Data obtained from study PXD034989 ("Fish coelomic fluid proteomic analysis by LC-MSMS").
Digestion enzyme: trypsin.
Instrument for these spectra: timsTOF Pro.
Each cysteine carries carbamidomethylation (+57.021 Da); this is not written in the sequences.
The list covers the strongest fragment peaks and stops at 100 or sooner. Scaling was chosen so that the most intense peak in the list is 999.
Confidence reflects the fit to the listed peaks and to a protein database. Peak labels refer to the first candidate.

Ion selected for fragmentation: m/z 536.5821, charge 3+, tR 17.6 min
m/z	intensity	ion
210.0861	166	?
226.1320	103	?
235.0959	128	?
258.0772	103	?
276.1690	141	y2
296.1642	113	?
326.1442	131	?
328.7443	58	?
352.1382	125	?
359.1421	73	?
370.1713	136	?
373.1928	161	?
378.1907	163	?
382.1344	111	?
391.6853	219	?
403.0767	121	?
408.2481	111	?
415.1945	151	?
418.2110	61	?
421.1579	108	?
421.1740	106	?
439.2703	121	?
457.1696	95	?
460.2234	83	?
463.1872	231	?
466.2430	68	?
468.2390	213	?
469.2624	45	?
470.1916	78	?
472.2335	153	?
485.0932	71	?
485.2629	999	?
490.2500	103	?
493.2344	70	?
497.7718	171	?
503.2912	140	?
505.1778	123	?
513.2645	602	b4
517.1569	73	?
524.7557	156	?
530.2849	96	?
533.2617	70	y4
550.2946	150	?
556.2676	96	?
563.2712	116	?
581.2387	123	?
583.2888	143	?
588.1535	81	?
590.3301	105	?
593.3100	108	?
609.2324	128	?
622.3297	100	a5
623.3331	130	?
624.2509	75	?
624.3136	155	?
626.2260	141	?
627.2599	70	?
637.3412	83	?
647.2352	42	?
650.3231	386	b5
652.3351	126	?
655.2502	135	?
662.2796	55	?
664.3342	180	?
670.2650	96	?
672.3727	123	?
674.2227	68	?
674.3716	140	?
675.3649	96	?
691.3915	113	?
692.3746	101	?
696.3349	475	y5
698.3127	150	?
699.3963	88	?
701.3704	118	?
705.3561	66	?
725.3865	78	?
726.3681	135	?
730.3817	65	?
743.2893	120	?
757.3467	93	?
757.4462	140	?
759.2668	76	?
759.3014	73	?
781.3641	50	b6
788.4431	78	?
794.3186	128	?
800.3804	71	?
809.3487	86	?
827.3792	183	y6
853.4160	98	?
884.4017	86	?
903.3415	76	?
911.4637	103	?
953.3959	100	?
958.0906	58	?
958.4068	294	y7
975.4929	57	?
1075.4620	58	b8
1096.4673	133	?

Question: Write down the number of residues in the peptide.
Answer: Peptide length = 12 residues.

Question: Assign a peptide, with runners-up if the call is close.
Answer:
1. RCPVHMMYQETR | 99%

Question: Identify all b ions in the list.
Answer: b4, b5, b6 and b8.

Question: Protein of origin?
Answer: Antithrombin-III (serpinc1, A0A8D0D527, Sander lucioperca), residues 261 to 272.

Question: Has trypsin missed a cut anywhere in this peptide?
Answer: 1 skipped, after R1.